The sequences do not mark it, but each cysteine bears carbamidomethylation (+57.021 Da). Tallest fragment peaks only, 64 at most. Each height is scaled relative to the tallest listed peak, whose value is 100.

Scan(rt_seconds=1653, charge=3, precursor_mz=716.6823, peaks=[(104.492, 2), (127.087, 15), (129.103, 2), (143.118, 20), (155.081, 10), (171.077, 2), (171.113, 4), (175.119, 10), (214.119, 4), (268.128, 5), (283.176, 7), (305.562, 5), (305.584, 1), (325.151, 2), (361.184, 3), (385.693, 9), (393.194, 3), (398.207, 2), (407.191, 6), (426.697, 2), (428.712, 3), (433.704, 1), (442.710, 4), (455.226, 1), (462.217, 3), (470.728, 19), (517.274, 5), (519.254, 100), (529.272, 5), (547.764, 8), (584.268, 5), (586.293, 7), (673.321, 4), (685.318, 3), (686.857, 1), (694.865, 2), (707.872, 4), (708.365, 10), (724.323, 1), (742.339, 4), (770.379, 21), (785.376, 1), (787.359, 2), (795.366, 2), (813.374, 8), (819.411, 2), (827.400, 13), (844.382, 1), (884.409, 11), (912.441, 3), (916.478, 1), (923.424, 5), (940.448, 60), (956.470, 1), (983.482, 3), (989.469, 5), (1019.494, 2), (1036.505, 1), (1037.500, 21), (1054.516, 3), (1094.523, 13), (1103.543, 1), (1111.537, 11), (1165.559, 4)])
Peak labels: y1 +R = 175.119, y3 +GE = 361.184, y5 +PA = 529.272, y6 +G = 586.293, y7 +S = 673.321, y8 +P = 770.379, y8++ = 385.693, y9 +G = 827.400, y10 +P[Oxidation] = 940.448, y10++ = 470.728, y11 +P = 1037.500, y11++ = 519.254, y12 +G = 1094.523, y12++ = 547.764, y13 +A = 1165.559, y22++ = 989.469, b2 +GL = 171.113, b10 = 912.441, b11 +A = 983.482, b12 +A = 1054.516, b13 +G = 1111.537, y10-NH3 = 923.424, y10-NH3++ = 462.217, y11-H2O = 1019.494, b12-H2O = 1036.505, a2 = 143.118, int PG-CO = 127.087, int PG = 155.081, int P[Oxidation]G = 171.077, int GPP[Oxidation] = 268.128, int PGK = 283.176, int GPP[Oxidation]G = 325.151, int PGKD = 398.207, int PGKDG = 455.226, int PGKDGE = 584.268
Best hit: GLPGKDGETGAAGPP[Oxidation]GPSGPAGER
Confidence: probable, 90%
Next best: none in contention
Theoretical neutral mass: 2147.0243 Da
Precursor error: +0.3 ppm
Matched intensity: 81%
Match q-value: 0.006
From protein: Collagen alpha-1(II) chain (Col2a1, P28481)
Neutral mass: 2147.025 Da
Residues the ladder does not order: G1-L2, P3-G10, P20-A21, G22-E23

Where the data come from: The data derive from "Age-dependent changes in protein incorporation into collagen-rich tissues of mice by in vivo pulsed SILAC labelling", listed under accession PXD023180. Species: Mus musculus. Experimental condition: treatment: pulsed SILAC heavy lysine diet. Digestion enzyme: trypsin. Fragmentation used: HCD.